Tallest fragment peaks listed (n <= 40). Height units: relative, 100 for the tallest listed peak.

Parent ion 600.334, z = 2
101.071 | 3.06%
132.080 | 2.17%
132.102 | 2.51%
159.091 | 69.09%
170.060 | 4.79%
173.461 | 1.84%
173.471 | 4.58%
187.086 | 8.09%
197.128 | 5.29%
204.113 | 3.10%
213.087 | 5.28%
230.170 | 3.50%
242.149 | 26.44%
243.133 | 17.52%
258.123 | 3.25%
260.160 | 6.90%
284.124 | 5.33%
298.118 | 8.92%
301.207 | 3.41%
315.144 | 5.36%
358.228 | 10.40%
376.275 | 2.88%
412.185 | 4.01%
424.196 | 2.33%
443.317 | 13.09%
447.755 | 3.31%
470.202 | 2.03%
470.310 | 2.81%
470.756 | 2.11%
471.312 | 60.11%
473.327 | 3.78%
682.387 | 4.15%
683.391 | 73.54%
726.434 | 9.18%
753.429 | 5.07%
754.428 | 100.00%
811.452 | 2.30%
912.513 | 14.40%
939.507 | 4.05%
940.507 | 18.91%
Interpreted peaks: 132.102 y1 +L; 260.160 y2 +Q; 301.207 b1 +[+229.1629]-A; 358.228 b2 +G; 471.312 b3 +I; 683.391 b5 +PD; 754.428 b6 +A; 940.507 b7 +W; 242.149 y2-H2O; 243.133 y2-NH3; 443.317 a3; 726.434 a6; 912.513 a7; 213.087 internal PD; 258.123 internal AW; 284.124 internal PDA; 315.144 internal WQ; 470.202 internal PDAW; 101.071 imm Q; 159.091 imm W; 230.170 cleaved tag
Sequence: [+229.1629]-AGIPDAWQL [0.99]
Monoisotopic mass: 1198.6549 Da; Matched intensity: 86%; Backbone bonds with an ion: 7 of 8; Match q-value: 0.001; Termini: one end was not made by the enzyme; Order taken from the database: P4-D5

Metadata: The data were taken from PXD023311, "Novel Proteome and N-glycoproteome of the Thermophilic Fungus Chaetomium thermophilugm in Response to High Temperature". Sample from Thermochaetoides thermophila. Conditions of this sample: strain: CGMCC 3.17990; material: mycelium; medium: CCM medium; time: 3 days growth; temperature: 30, 50 and 55 °C mixed in one TMT set; fraction: 2. Digestion: trypsin. For these measurements the instrument was Q Exactive Plus and fragmentation was done by HCD.